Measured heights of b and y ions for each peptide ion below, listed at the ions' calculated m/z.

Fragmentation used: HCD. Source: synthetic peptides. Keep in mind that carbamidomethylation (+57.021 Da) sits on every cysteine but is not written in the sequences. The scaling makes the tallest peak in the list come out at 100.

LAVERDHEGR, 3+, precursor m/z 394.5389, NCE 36
175.119|33 [y1+]
185.128|20 [b2+]
232.140|89 [y2+]
249.625|4 [y4++]
307.138|3 [y5++]
361.183|22 [y3+]
385.189|23 [y6++]
449.710|23 [y7++]
498.242|76 [y4+]
499.244|70 [y8++]
534.763|100 [y9++]
613.269|29 [y5+]

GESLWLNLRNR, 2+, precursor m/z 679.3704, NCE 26
175.119|12 [y1+]
187.071|5 [b2+]
274.103|12 [b3+]
289.162|10 [y2+]
387.187|8 [b4+]
393.241|2 [y6++]
486.280|5 [y7++]
542.822|5 [y8++]
558.347|3 [y4+]
573.267|6 [b5+]
586.338|100 [y9++]
650.860|3 [y10++]
672.390|7 [y5+]
686.351|6 [b6+]
785.474|7 [y6+]
971.553|2 [y7+]
1069.579|6 [b9+]
1183.622|12 [b10+]

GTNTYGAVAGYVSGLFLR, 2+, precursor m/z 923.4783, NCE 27
175.119|4 [y1+]
273.119|2 [b3+]
288.203|3 [y2+]
374.167|13 [b4+]
435.271|8 [y3+]
537.230|5 [b5+]
548.355|2 [y4+]
594.252|2 [b6+]
605.377|9 [y5+]
665.289|9 [b7+]
692.409|20 [y6+]
736.898|2 [y14++]
764.357|11 [b8+]
791.477|17 [y7+]
835.394|7 [b9+]
954.541|13 [y8+]
1011.562|73 [y9+]
1055.479|3 [b11+]
1082.599|100 [y10+]
1154.548|2 [b12+]
1181.668|46 [y11+]
1252.705|16 [y12+]
1309.726|73 [y13+]
1472.790|20 [y14+]
1573.837|4 [y15+]

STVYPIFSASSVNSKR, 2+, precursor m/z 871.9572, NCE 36
175.119|26 [y1+]
189.087|13 [b2+]
288.155|14 [b3+]
390.246|2 [y3+]
451.219|6 [b4+]
504.289|3 [y4+]
541.783|7 [y10++]
598.325|3 [y11++]
603.357|3 [y5+]
646.852|7 [y12++]
690.389|10 [y6+]
728.383|3 [y13++]
777.421|19 [y7+]
848.458|18 [y8+]
935.490|52 [y9+]
1082.559|65 [y10+]
1195.643|17 [y11+]
1292.696|100 [y12+]
1455.759|6 [y13+]

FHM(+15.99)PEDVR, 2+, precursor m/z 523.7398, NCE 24
175.119|4 [y1+]
274.187|100 [y2+]
285.135|73 [b2+]
381.676|2 [y6++]
389.214|2 [y3+]
432.170|45 [b3+]
450.206|29 [y7++]
615.310|67 [y5+]
762.345|66 [y6+]
773.292|47 [b6+]
872.361|2 [b7+]